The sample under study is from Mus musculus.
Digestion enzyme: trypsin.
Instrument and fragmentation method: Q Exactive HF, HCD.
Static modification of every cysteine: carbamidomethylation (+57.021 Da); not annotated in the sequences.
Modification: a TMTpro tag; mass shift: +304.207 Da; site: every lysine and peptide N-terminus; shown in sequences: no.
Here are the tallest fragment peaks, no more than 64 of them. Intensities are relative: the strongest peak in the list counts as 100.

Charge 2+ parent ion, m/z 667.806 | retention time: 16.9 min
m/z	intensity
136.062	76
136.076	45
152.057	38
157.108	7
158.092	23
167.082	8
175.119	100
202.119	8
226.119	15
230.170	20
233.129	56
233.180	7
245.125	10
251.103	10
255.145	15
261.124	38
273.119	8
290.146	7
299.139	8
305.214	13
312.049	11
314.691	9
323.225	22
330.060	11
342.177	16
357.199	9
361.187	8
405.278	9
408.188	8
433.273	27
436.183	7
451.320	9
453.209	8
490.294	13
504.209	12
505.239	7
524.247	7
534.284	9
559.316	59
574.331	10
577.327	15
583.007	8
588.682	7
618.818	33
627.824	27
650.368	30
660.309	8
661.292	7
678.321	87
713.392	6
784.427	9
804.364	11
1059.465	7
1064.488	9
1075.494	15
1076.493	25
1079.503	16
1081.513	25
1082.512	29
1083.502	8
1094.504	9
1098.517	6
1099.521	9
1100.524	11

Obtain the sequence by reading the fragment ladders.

Precursor m/z 667.806 at 2+ works out to 1333.597 Da neutral mass.

The y series goes from the C-terminus, and its starting value is water plus a proton (19.018):
y1 175.119: +156.101 = R
y2 290.146: +115.027 = D
y3 453.209: +163.063 = Y
y4 524.247: +71.038 = A
y6 678.321: +154.074 = a mass that would fit G + P
Between the last y ion and the whole peptide (MH+): 656.28 = residues not identified by this step

We read the b series from the N-terminus, starting from a proton (1.007):
b1 433.273: +432.266 = Q with the terminal +304.21
b2 490.294: +57.021 = G

Given the precursor mass, the b ion at 490.294 and the y ion at 678.321 break bonds that are 167.00 apart: S(+79.97)

Putting the steps together: QGS(+79.97)[gap 154.074]AYDR. This is not a full sequence.

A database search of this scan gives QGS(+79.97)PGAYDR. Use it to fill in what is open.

154.074 Da is PG, whose residues add up to 154.074.
Calculated mass 1333.599 Da; observed 1333.597 Da.

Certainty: almost certain
Labelled peaks: 136.076 -> imm. Y, 157.108 -> y1-H2O, 158.092 -> y1-NH3, 175.119 -> y1, 226.119 -> int PGA, 273.119 -> y2-NH3, 290.146 -> y2, 305.214 -> cleaved tag, 405.278 -> a1, 433.273 -> b1, 436.183 -> y3-NH3, 453.209 -> y3, 490.294 -> b2, 504.209 -> int PGAYD, 524.247 -> y4, 559.316 -> b3-H3PO4, 618.818 -> precursor-H3PO4^2, 660.309 -> y6-H2O, 661.292 -> y6-NH3, 678.321 -> y6, 713.392 -> b5-H3PO4, 784.427 -> b6-H3PO4, 804.364 -> y8-H3PO4